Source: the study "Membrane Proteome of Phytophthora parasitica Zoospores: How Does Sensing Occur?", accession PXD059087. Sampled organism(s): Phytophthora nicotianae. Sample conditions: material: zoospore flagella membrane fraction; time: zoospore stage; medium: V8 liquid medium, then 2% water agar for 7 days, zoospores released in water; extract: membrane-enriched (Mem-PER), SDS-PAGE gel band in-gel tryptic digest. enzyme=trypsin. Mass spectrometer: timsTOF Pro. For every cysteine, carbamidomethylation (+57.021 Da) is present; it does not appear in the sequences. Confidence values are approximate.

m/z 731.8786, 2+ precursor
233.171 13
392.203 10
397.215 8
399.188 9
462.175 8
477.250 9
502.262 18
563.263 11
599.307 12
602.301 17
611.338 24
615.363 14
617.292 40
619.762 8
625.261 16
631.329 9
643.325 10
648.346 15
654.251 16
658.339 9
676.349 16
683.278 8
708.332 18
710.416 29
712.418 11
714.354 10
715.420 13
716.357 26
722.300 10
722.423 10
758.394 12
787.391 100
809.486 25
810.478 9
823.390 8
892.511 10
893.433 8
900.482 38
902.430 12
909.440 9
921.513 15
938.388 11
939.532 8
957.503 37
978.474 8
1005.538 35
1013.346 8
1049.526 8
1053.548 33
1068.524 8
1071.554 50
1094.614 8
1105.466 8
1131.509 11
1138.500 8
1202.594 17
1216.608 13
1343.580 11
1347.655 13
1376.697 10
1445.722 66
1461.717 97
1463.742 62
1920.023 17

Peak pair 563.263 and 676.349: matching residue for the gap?
The residue matching the gap of 113.086 is leucine or isoleucine (L/I), residue mass 113.084.

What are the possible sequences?
1) FIMNGIAVDPTER [near certain, 99%]

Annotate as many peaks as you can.
y7 = 787.391, y10 = 1071.554, y5 = 617.292, y8 = 900.482, y9 = 957.503, y10-H2O = 1053.548, y6 = 716.357, y4 = 502.262, y11 = 1202.594, b6 = 676.349, b5 = 563.263, b3 = 392.203, y12²⁺ = 658.339